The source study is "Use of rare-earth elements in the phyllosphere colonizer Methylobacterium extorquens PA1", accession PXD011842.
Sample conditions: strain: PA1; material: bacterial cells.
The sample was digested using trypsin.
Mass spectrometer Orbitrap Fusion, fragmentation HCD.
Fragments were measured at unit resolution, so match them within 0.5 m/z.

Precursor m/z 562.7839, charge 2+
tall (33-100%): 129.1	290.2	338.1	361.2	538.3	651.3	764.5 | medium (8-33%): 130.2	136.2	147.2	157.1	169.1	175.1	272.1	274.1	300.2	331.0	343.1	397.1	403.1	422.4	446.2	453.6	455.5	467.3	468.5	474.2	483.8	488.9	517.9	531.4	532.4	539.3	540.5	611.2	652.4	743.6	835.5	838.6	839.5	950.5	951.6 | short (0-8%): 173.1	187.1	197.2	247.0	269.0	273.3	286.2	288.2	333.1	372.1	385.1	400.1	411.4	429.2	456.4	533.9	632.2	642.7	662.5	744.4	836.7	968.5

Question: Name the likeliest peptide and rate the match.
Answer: SSDAILAEYR - 0.99

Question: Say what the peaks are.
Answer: 338.1 = y2+, 467.3 = y3+, 538.3 = y4+, 651.3 = y5+, 764.5 = y6+, 835.5 = y7+, 290.2 = b3+, 361.2 = b4+, 474.2 = b5+, 272.1 = b3-H2O+, 343.1 = b4-H2O+, 147.2 = a2+, 446.2 = a5+, 157.1 = b2-H2O+ or y1-H2O+, 175.1 = b2+ or y1+, 950.5 = y8+ or b9+, 136.2 = immonium Y, 539.3 = y4+ iso1, 652.4 = y5+ iso1

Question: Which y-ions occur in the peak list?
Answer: y2, y3, y4, y5, y6 and y7.

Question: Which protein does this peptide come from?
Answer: Xanthine dehydrogenase family protein molybdopterin-binding subunit (KEC54_04570, A0AAX3WJ36), residues 300 to 309 (not unique: other genes encoding it, 1).

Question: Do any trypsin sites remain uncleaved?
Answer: Count: 0.